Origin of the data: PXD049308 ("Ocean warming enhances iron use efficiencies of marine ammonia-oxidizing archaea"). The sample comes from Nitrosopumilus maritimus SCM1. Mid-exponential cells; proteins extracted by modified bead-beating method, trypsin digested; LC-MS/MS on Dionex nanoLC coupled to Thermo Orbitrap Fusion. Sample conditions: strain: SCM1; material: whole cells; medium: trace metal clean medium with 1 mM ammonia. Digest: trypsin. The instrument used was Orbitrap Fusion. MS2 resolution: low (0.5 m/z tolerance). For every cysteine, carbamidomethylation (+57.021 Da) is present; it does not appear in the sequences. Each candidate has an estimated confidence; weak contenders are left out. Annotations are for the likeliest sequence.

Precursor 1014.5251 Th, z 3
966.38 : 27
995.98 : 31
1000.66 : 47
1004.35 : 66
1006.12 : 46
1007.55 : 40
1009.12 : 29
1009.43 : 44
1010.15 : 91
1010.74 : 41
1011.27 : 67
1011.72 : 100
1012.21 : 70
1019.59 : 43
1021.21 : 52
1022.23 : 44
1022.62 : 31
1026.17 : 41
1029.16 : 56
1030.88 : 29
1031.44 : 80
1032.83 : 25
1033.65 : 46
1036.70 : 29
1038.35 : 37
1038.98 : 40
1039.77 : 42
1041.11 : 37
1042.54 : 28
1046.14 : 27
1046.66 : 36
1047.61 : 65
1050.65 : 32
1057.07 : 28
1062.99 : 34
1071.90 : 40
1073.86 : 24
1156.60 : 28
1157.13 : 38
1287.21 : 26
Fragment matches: 1007.55 y11; 1021.21 y21++; 1156.60 y24++
Potential peptides: {"GLGNQFLSIAAQSDALLHVVDASGGIDSTGK": "60%"}
Observed mass: 3040.553 Da